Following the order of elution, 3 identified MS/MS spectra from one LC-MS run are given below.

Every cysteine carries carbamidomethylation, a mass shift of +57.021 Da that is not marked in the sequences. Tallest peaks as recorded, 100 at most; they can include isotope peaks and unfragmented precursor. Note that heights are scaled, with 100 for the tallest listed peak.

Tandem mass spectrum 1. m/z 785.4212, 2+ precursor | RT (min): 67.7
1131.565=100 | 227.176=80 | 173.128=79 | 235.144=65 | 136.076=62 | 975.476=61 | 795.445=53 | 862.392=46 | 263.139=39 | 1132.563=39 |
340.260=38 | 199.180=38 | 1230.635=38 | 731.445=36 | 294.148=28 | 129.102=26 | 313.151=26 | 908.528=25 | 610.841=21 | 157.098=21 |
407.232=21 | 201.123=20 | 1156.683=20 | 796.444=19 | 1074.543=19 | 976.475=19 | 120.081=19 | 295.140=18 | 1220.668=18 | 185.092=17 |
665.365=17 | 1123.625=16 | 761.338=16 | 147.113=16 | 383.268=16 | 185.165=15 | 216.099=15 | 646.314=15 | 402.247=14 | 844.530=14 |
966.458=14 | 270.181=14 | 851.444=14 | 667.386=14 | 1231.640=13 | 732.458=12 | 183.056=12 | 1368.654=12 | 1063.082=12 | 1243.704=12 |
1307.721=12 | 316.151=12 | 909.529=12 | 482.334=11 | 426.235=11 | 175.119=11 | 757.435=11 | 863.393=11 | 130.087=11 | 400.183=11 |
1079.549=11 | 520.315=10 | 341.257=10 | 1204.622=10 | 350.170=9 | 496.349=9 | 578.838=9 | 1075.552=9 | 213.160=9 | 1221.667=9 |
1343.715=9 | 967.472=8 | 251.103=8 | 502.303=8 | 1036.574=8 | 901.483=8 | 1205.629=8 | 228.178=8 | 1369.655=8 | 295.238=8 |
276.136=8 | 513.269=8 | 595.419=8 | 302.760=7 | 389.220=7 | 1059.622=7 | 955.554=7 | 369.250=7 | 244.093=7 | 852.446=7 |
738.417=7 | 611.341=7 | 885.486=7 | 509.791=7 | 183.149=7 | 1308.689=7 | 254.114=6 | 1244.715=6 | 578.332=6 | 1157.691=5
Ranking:
1) VYSPSQIGAFILM(ox)K (confidence 0.99)
Cleavages seen: 12 of 13; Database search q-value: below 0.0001; Observed mass: 1568.828 Da
Identified fragments:
- imm F, 120.08
- y1-H2O, 129.10
- y1-NH3, 130.09
- imm Y, 136.08
- y1, 147.11
- a2, 235.14
- b2, 263.14
- y2-H2O, 276.14
- y2, 294.15
- int. PSQ-H2O, 295.14
- int. PSQ, 313.15
- b3, 350.17
- y3-H2O, 389.22
- int. SPSQ, 400.18
- y3, 407.23
- int. PSQI, 426.24
- y4-H2O, 502.30
- y4, 520.32
- y11-CH4SO++, 578.84
- y11++, 610.84
- y11++ isotope, 611.34
- y5, 667.39
- y7-CH4SO, 731.45
- y6, 738.42
- y7, 795.45
- y7 isotope, 796.44
- y8-CH4SO, 844.53
- y8, 908.53
- y8 isotope, 909.53
- y9, 1036.57
- y10-CH4SO, 1059.62
- y10, 1123.63
- y11, 1220.67
- y11 isotope, 1221.67
- y12-CH4SO, 1243.70
- y12-CH4SO isotope, 1244.72
- y12, 1307.72
Likely co-fragmented peptide: LLLVGVLTDEDVQR, charge 2, m/z 785.45; its peaks: y1 175.12, b2 227.18, b3 340.26, y3 402.25, b5 496.35, b6 595.42, y5 646.31, y6 761.34, y7 862.39, y8 975.48, y9 1074.54, y10 1131.57, y11 1230.64, y12 1343.72

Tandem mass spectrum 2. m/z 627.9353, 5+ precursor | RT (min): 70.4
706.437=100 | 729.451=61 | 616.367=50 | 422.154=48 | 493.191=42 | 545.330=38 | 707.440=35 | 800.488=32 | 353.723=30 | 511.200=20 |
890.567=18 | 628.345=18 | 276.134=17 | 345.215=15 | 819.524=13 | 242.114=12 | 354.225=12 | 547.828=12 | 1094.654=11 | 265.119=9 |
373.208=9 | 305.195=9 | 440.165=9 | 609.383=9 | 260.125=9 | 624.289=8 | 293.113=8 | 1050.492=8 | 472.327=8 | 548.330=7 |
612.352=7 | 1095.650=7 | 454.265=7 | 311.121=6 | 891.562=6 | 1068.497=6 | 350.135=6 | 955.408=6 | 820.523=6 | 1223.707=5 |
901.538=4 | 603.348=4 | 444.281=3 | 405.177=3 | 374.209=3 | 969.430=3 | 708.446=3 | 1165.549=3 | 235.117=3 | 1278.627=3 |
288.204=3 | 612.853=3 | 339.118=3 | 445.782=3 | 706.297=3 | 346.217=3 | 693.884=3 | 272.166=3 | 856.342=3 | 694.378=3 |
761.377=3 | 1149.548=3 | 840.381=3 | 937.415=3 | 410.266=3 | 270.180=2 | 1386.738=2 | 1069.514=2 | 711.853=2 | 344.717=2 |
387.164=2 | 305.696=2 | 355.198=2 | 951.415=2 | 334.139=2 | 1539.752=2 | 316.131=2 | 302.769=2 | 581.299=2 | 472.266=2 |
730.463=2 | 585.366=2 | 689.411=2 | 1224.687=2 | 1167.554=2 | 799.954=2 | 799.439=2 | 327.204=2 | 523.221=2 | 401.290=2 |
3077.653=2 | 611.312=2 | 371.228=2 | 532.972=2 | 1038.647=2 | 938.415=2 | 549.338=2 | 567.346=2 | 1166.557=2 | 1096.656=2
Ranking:
1) TTGIVLDSGDGVSHTVPIYEGFALPHAILR (confidence 0.90)
Cleavages seen: 14 of 29; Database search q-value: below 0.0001; Observed mass: 3134.640 Da
Identified fragments:
- b3-H2O, 242.11
- b3, 260.13
- int. GFA, 276.13
- y2, 288.20
- y5++, 305.20
- y5++ isotope, 305.70
- int. EGF-H2O, 316.13
- int. EGF, 334.14
- y6-NH3++, 345.22
- int. YEG, 350.14
- y6++, 353.72
- y6++ isotope, 354.23
- b4-H2O, 355.20
- int. TGIV, 371.23
- b4, 373.21
- int. PIY, 374.21
- y3, 401.29
- int. EGFA, 405.18
- y7++, 410.27
- y8++, 445.78
- b5-H2O, 454.27
- y4, 472.33
- y14+++, 532.97
- y10++, 547.83
- y10++ isotope, 548.33
- b6-H2O, 567.35
- b6, 585.37
- y11-H2O++, 603.35
- y5, 609.38
- y11++, 612.35
- y11++ isotope, 612.85
- y6-NH3, 689.41
- y12++, 693.88
- y6, 706.44
- y6 isotope, 707.44
- y6 2nd isotope, 708.45
- b15-H2O++, 711.85
- b16-H2O++, 761.38
- y7, 819.52
- y7 isotope, 820.52
- y8, 890.57
- y8 isotope, 891.56
- y10, 1094.65
- y10 isotope, 1095.65
- y10 2nd isotope, 1096.66
- y11, 1223.71
- y12, 1386.74
- b16, 1539.75

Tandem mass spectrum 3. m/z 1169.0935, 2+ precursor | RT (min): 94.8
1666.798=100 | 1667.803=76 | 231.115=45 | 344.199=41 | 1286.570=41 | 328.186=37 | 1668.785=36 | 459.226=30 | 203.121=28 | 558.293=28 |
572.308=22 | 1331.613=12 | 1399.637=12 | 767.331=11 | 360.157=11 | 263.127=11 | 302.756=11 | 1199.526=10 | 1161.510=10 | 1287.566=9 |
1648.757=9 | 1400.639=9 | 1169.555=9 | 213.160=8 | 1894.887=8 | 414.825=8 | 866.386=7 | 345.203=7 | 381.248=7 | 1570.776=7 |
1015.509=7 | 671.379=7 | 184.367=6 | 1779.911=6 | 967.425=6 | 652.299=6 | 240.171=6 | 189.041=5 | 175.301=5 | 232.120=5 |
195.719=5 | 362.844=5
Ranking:
1) MVLVDLPGIISTMTVDMASDTK (confidence 0.99)
Cleavages seen: 12 of 21; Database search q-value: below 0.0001; Observed mass: 2336.172 Da
Identified fragments:
- a2, 203.12
- int. VL, 213.16
- b2, 231.12
- b2 isotope, 232.12
- int. LVD, 328.19
- b3, 344.20
- b3 isotope, 345.20
- int. LPGI, 381.25
- b5, 558.29
- y6, 652.30
- b6, 671.38
- y7, 767.33
- y8, 866.39
- y9, 967.43
- y11, 1199.53
- y12, 1286.57
- y12 isotope, 1287.57
- y13, 1399.64
- y13 isotope, 1400.64
- y16-H2O, 1648.76
- y16, 1666.80
- y16 isotope, 1667.80
- y17, 1779.91
- y18, 1894.89

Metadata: Taxon: Drosophila melanogaster. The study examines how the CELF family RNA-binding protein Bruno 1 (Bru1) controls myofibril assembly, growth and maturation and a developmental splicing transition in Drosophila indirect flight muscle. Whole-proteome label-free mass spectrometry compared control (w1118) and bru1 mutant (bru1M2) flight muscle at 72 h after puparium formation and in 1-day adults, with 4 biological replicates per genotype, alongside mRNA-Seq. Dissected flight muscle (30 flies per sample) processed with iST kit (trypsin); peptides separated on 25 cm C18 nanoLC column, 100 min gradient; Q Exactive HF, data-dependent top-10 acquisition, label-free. Experimental condition: material: flight muscle. Protease: trypsin. The spectra come from Q Exactive HF, and fragmentation was by HCD.